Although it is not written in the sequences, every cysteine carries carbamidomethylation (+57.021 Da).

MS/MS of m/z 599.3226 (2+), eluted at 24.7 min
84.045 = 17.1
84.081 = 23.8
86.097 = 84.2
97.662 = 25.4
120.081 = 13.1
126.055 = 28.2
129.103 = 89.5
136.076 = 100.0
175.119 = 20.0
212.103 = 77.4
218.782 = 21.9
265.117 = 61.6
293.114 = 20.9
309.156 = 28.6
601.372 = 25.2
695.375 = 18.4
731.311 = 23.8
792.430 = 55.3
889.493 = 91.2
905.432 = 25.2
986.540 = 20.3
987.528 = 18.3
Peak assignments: y1 +R (175.119), y7 (695.375), y8 +P (792.430), y9 +P (889.493), y10 +P (986.540), b3 +GGP (212.103), b4 +P (309.156)
Likeliest peptide: GGPPPPPPPATGR 0.90
Precursor mass error: +0.4 ppm; Explained intensity: 35%; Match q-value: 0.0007; Protein match: Actin nucleation-promoting factor WAS (WAS, P42768); Protein positions: 365-377; Organism: Homo sapiens

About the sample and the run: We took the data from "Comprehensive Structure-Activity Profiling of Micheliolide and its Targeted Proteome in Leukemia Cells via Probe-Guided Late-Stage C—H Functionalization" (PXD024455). In terms of species, the sample is from Homo sapiens. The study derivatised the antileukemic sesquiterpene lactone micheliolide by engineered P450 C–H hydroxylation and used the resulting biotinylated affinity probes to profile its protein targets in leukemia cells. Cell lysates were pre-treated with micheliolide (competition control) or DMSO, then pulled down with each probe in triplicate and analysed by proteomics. Sample conditions: strain: M9-ENL1; material: cell lysate; extract: neutravidin pull-down with biotinylated micheliolide probe. Enzyme used for proteolysis: trypsin. Measured on Q Exactive Plus (HCD).